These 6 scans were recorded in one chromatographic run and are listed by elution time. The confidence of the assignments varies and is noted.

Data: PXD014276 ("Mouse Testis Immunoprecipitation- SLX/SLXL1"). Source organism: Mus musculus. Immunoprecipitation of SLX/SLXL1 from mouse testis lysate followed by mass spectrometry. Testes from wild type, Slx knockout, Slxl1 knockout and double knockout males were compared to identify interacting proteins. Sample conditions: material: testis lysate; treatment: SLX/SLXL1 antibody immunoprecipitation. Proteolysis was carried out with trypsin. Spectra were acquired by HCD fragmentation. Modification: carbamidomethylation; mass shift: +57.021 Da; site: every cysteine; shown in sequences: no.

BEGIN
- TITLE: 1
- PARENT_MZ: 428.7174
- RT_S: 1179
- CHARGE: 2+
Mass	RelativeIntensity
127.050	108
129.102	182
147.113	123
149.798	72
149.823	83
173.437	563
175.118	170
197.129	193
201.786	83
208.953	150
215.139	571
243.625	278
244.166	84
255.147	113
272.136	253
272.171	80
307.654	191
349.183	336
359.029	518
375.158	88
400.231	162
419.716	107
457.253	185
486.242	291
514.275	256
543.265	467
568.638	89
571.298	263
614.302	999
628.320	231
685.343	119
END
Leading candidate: ELAGHSSR
P(correct): 90%
Theoretical neutral mass: 855.4199 Da; Share of listed intensity explained: 49%; Organism: Mus musculus
Labelled peaks: y1 at 175.118 | a2 at 215.139 | y4^2 at 243.625 | y5^2 at 272.136 | y6^2 at 307.654 | y3 at 349.183 | p-H2O^2 at 419.716 | y4 at 486.242 | y5 at 543.265 | y6 at 614.302
Another precursor seems to contribute: GGGGGGGGGAPR (2+), giving y2 at 272.171 | y4 at 400.231 | y5 at 457.253 | y6 at 514.275 | y7 at 571.298 | y8 at 628.320 | y9 at 685.343

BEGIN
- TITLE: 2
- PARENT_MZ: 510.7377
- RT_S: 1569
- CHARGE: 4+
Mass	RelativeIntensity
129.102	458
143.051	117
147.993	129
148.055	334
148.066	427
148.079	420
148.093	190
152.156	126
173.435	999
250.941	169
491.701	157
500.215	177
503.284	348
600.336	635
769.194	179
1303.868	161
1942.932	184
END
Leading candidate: GGKDDDEHQQTQTPPTSAK
P(correct): 60%
Labelled peaks: y1-H2O at 129.102 | b9^2 at 491.701 | y5 at 503.284 | y6 at 600.336

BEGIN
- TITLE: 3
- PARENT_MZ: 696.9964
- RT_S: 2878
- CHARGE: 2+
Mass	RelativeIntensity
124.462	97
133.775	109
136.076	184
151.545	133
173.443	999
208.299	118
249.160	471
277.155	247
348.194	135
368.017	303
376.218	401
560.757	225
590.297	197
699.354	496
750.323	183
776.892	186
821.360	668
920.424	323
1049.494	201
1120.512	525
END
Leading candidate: no reliable match

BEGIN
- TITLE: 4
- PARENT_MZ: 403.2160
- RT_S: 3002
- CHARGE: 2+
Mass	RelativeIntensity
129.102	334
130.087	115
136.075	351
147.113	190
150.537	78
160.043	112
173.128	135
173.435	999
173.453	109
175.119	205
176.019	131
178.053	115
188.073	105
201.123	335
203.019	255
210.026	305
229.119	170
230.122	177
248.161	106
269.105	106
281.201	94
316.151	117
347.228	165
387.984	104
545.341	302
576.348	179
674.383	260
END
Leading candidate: no peptide assigned

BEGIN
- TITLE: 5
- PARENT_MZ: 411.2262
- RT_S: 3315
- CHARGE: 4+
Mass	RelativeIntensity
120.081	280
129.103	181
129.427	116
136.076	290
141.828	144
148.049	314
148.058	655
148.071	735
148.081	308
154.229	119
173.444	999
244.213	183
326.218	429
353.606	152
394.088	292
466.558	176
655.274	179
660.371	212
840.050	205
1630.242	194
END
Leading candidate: none found

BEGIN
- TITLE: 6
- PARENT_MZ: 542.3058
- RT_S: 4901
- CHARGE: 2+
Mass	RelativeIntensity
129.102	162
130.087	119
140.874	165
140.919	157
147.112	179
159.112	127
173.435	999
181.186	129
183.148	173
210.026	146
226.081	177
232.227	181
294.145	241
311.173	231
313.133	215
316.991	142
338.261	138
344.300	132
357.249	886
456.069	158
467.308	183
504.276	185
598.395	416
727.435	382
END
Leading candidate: ENLELQPLK
P(correct): 90%
Theoretical neutral mass: 1082.5972 Da; Share of listed intensity explained: 39%; Organism: Mus musculus
Labelled peaks: y1-H2O at 129.102 | y1-NH3 at 130.087 | y1 at 147.112 | b2-H2O at 226.081 | y3 at 357.249 | y5 at 598.395 | y6 at 727.435